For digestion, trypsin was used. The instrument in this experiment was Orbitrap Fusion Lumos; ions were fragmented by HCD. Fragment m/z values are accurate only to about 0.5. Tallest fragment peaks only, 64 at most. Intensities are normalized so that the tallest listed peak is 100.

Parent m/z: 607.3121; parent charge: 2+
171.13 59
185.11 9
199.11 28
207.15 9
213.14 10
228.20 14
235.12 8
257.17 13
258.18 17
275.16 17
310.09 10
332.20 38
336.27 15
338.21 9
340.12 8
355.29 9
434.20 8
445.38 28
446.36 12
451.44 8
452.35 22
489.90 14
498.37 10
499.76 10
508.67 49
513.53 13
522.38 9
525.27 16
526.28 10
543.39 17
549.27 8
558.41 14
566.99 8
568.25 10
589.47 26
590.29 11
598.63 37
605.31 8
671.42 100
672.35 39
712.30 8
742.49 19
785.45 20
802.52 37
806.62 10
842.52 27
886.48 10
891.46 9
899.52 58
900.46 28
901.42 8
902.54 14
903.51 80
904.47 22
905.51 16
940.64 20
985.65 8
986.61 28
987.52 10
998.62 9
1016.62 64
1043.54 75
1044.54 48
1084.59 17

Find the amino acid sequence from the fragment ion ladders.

The precursor m/z of 607.3121 at charge 2+ translates to a neutral mass of 1212.610 Da.

Here is the y series, read from the C-terminus and starting from water plus a proton (19.018):
y2 275.16: +256.14 = a gap consistent with K/Q + K/Q
y3 332.20: +57.04 = G
y4 445.38: +113.18 = L/I
y6 671.42: +226.04 = possibly E + P, or L/I + L/I
y7 785.45: +114.03 = N
y8 842.52: +57.07 = G
y9 899.52: +57.00 = G
y10 986.61: +87.09 = S
y11 1043.54: +56.93 = G
The gap from the last y ion to the whole peptide (MH+) is 170.08, which corresponds to possibly A + V, or G + L/I

b series, read from the N-terminus, starting from a proton (1.007):
b2 171.13: +170.12 = possibly A + V, or G + L/I
b3 228.20: +57.07 = G
b 543.39: +315.19 = possibly E + W

Partial sequence: [170.12 Da]GSGGN[226.04 Da]LG[256.14 Da]. Leu and Ile weigh the same, so both are written L.

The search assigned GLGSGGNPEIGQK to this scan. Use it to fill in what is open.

- GL: calculated 170.106, observed 170.12
- PE: calculated 226.095, observed 226.04
- QK: calculated 256.154, observed 256.14
Total: 1212.610 Da calculated, 1212.610 Da from the precursor.

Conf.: firm, 99%
Assignments:
* 171.13 = b2
* 228.20 = b3
* 257.17 = y2-H2O
* 258.18 = y2-NH3
* 275.16 = y2
* 332.20 = y3
* 336.27 = y6 2+
* 445.38 = y4
* 446.36 = y4 13C
* 522.38 = y11 2+
* 525.27 = b7-H2O
* 543.39 = b7
* 598.63 = prec-H2O 2+
* 671.42 = y6
* 672.35 = y6 13C
* 785.45 = y7
* 842.52 = y8
* 899.52 = y9
* 900.46 = y9 13C
* 986.61 = y10
* 987.52 = y10 13C
* 1043.54 = y11
* 1044.54 = y11 13C